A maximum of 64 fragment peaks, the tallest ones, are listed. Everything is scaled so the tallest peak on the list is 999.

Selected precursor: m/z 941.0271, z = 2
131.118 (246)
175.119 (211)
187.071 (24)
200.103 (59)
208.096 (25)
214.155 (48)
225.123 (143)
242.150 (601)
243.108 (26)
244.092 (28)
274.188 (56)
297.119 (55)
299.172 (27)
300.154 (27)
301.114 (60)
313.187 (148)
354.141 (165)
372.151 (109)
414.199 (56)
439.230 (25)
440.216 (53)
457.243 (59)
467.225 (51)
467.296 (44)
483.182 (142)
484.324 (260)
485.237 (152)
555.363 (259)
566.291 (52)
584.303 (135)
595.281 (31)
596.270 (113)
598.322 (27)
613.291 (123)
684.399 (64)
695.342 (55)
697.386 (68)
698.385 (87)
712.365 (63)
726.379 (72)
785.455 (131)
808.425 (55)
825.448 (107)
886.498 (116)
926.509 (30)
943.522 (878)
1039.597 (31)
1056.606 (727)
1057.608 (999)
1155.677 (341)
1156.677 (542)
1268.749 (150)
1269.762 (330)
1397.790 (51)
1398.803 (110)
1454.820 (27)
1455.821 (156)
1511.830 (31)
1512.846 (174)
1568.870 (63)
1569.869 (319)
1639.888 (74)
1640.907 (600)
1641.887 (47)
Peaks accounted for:
y1: 175.119
internal-GE: 187.071
internal-QA: 200.103
a2: 214.155
b2-NH3: 225.123
b2: 242.150
internal-AGGG: 243.108
internal-GGE: 244.092
y2: 274.188
internal-GEL: 300.154
internal-GGGE: 301.114
b3: 313.187
b6-NH3: 467.225
y4-NH3: 467.296
y4: 484.324
y5: 555.363
b7-H2O: 595.281
b7-NH3: 596.270
b7: 613.291
y6: 684.399
a8: 698.385
b8: 726.379
y7: 785.455
b9-NH3: 808.425
b9: 825.448
y8: 886.498
y9: 943.522
y10: 1056.606
y11: 1155.677
y12: 1268.749
y13: 1397.790
y14: 1454.820
y15: 1511.830
y16: 1568.870
y17: 1639.888
Call: LQAGGGELVIGTTEAPIVR
Match confidence: confident, 99%
Formula: C82H141N23O27 | Error: +1.6 ppm | Bonds covered: 16 of 18 | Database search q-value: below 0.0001 | Measured neutral mass: 1880.040 Da

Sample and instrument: Species: Microbacterium sp. Conditions of this sample: strain: HG3. Protease: trypsin. Instrument for these spectra: Q Exactive HF.